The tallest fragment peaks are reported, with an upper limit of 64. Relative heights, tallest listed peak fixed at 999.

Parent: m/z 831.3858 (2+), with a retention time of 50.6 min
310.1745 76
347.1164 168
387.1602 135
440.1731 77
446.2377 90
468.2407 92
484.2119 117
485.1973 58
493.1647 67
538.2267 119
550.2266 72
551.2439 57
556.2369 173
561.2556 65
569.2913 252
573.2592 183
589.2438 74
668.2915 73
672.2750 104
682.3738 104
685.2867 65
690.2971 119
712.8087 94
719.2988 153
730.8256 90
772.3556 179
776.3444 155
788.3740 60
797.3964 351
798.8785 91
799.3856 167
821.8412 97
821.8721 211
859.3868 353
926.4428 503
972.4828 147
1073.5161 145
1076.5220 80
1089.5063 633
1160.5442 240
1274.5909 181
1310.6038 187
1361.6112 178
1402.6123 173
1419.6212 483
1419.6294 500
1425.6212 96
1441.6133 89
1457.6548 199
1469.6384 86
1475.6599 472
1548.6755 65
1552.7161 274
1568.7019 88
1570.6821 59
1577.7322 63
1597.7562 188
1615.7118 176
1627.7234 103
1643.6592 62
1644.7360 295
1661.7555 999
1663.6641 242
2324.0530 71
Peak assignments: 310.1745 y_2 | 468.2407 y_4 | 569.2913 y_5 | 682.3738 y_6 | 797.3964 y_7 | 926.4428 y_8 | 1089.5063 y_9 | 1160.5442 y_10 | 1274.5909 y_11 | 1361.6112 y_12 | 1475.6599 y_13 | 573.2592 b_6 | 1457.6548 y_13-H2O | 484.2119 b_5-H2O | 485.1973 b_5-NH3 | 556.2369 b_6-NH3 | 719.2988 b_7-NH3 | 1661.7555 precursor | 387.1602 internal NSNA
Sequence: SVNSNAYEDITSAYK
Certainty: 99%
Next best: -
PTMs: none | Molecular formula: C71H108N18O28 | Precursor mass error: -0.6 ppm | Precursor neutral mass: 1660.757 Da | Stretches of unproven order: S1-V2, S12-A13, Y14-K15

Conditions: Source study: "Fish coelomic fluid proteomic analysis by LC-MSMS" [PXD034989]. Digestion protease: trypsin. MS used: timsTOF Pro.